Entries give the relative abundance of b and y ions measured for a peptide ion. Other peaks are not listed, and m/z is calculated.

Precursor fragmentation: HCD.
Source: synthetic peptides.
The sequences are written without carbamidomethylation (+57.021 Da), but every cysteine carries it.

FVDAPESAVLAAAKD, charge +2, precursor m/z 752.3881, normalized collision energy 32
247.144	410	b2
262.140	120	y2
333.177	100	y3
362.171	999	b3
404.214	130	y4
433.208	90	b4
475.251	160	y5
536.288	260	y11^2+
571.806	10	y12^2+
588.335	190	y6
687.404	80	y7
758.441	60	y8
845.473	120	y9
916.441	10	b9
974.515	80	y10
1071.568	799	y11
1142.605	130	y12
1257.632	340	y13

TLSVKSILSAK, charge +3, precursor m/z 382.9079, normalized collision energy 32
147.113	545	y1
215.139	303	b2
218.150	333	y2
302.171	30	b3
305.182	726	y3
365.229	121	b7^2+
373.742	363	y7^2+
401.239	91	b4
418.266	545	y4
423.276	61	y8^2+
466.792	303	y9^2+
523.334	61	y10^2+
529.334	61	b5
531.350	212	y5
616.366	61	b6
618.382	999	y6
729.451	91	b7
746.477	696	y7
845.545	30	y8

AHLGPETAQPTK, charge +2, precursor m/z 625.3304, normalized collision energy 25
147.113	40	y1
209.103	999	b2
322.187	739	b3
345.213	280	y3
379.209	190	b4
473.272	20	y4
501.754	10	b10^2+
521.282	30	y10^2+
544.309	30	y5
589.812	280	y11^2+
605.304	30	b6
645.357	40	y6
706.352	10	b7
777.389	30	b8
871.452	290	y8
905.448	250	b9
928.473	899	y9
1002.500	10	b10
1041.557	989	y10
1103.548	30	b11

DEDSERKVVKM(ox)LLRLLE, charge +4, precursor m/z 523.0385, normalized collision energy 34
148.060	235	y1
245.077	214	b2
261.145	31	y2
360.104	31	b3
445.219	10	b11^3+
452.270	10	y7^2+
480.225	10	b8^2+
482.913	10	b12^3+
505.325	51	y12^3+
516.318	41	y8^2+
530.330	82	y4
548.339	20	y13^3+
565.852	31	y9^2+
572.642	61	b14^3+
577.350	204	y14^3+
593.807	51	b10^2+
610.336	133	b15^3+
615.386	31	y10^2+
615.692	999	y15^3+
643.414	112	y5
648.031	102	b16^3+
658.707	133	y16^3+
756.498	71	y6
903.533	31	y7